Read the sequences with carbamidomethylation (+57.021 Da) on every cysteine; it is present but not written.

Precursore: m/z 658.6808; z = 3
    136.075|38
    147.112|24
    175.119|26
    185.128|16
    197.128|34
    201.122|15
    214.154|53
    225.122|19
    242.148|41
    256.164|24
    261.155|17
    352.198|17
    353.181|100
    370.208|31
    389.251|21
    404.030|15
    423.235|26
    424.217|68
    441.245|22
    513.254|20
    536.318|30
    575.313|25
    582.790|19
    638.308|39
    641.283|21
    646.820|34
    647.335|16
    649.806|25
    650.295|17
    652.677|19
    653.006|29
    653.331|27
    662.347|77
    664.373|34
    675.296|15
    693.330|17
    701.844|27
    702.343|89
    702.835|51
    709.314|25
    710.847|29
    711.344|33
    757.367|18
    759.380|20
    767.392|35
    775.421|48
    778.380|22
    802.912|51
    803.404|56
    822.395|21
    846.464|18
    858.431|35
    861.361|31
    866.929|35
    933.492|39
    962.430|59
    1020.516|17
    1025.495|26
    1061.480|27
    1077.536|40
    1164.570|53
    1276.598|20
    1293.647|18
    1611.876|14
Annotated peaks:
147.112 → y1 +K
261.155 → y2 +N
389.251 → y3 +K
575.313 → y5 +AD
662.347 → y6 +S
775.421 → y7 +L
846.464 → y8 +A
933.492 → y9 +S
1020.516 → y10 +S
1077.536 → y11 +G
1164.570 → y12 +S
582.790 → y12++
646.820 → y13++ +Q
710.847 → y14++ +Q
767.392 → y15++ +L
802.912 → y16++ +A
866.929 → y17++ +Q
242.148 → b2 +QL
370.208 → b3 +Q
441.245 → b4 +A
638.308 → y13-NH3++
701.844 → y14-H2O++
702.343 → y14-NH3++
858.431 → y17-NH3++
225.122 → b2-NH3
352.198 → b3-H2O
353.181 → b3-NH3
423.235 → b4-H2O
424.217 → b4-NH3
536.318 → b5-H2O
664.373 → b6-H2O
214.154 → a2
652.677 → p-H2O+++
653.006 → p-NH3+++
185.128 → int. AL
201.122 → int. LS
711.344 → y14++ M+1
Putative IDs:
1) QLQALQQSGSSALSADKNK | high, 99%
Chemical formula: C81H140N26O31 | Calculated monoisotopic mass: 1973.0178 Da | Error: +1.4 ppm | Backbone bonds with an ion: 16 of 18 | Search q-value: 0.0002 | Measured neutral mass: 1973.021 Da | Order not shown by the fragments: Q1-L2, A15-D16

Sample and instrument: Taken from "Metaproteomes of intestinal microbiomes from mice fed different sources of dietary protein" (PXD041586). Fecal pellets bead-beaten in SDT buffer, FASP with trypsin digestion; 600 ng peptides on 75 cm C18 EASY-Spray column, 140-min gradient, Q Exactive HF data-dependent acquisition; spectral counting. Recorded for this sample: strain: C57BL/6J; material: feces; treatment: 20% casein protein diet. Cleavage enzyme: trypsin. The instrument in this experiment was Q Exactive HF; ions were fragmented by HCD.